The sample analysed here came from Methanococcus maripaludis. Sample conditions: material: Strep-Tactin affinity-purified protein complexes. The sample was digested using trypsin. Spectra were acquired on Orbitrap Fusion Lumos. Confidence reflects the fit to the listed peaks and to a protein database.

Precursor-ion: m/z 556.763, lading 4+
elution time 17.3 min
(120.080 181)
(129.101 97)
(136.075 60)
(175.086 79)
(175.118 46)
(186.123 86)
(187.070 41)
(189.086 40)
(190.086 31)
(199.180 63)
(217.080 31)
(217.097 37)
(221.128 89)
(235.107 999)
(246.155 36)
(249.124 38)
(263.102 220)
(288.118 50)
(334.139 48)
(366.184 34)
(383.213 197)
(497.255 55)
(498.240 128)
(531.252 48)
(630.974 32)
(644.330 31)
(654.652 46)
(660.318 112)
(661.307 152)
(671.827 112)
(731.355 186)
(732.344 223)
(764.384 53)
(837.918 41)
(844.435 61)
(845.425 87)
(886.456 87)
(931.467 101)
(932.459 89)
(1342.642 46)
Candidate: DFADTFGKPANQ(+0.98)SLAYNHAR
Confidence in the match: 45%
Other possibilities: DFADTFGKPAN(+0.98)QSLAYNHAR (40%); DFADTFGKPANQSLAYN(+0.98)HAR (10%)
The peaks do not settle the modification site.
Assignments (top candidate): [(175.118, "y1"), (246.155, "y2"), (383.213, "y3"), (497.255, "y4"), (660.318, "y5"), (731.355, "y6"), (366.184, "y6^2"), (844.435, "y7"), (931.467, "y8"), (1342.642, "y12"), (671.827, "y12^2"), (764.384, "y14^2"), (837.918, "y15^2"), (630.974, "y17^3"), (654.652, "y18^3"), (263.102, "b2"), (334.139, "b3"), (235.107, "a2"), (186.123, "int(GK)"), (187.070, "int(AD)"), (189.086, "int(DT-28)"), (217.080, "int(DT)"), (221.128, "int(TF-28)"), (249.124, "int(TF)"), (288.118, "int(ADT)"), (120.080, "Imm-F"), (136.075, "Imm-Y")]